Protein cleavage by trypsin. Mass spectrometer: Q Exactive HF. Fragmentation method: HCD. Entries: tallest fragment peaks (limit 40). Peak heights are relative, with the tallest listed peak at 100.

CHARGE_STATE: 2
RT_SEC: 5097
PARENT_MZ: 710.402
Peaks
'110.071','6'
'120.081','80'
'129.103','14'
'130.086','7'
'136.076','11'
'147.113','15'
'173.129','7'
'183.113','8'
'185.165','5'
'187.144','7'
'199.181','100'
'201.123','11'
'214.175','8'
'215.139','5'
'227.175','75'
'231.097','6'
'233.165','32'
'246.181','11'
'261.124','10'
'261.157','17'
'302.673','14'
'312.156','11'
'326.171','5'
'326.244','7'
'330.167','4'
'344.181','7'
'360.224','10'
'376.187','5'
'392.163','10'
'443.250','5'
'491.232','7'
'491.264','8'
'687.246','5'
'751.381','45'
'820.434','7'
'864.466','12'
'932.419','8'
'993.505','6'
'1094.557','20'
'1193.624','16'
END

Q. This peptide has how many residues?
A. Number of residues: 12.

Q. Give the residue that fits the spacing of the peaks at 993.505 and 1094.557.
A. Observed 101.052, residue mass 101.048, matched to threonine (T).

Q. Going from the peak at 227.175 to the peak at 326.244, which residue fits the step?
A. Observed 99.069, residue mass 99.068, matched to valine (V).

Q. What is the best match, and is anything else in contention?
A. IIVTELPYMVNK
How sure: 99%

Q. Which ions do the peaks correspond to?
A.
y1-H2O 129.103
y1-NH3 130.086
Y immonium 136.076
y1 147.113
int(VT-CO) 173.129
int(VT-H2O) 183.113
a2 199.181
int(VT) 201.123
b2 227.175
int(TE) 231.097
int(PY) 261.124
y2 261.157
int(VTE-H2O) 312.156
int(TEL-H2O) 326.171
b3 326.244
int(VTE) 330.167
int(TEL) 344.181
y3 360.224
int(PYM) 392.163
int(IVTE) 443.250
int(PYMV) 491.232
y4 491.264
y6 751.381
y7 864.466
y8 993.505
y9 1094.557
y10 1193.624

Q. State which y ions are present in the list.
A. y1, y2, y3, y4, y6, y7, y8, y9 and y10.

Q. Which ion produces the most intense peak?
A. You are looking at a2 at m/z 199.181, which corresponds to the first 2 residues (II), charge 1+, minus CO.

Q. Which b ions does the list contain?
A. b2 and b3.

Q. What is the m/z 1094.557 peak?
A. The identity of the m/z 1094.557 peak is y9: the last 9 residues (TELPYMVNK), charge 1+.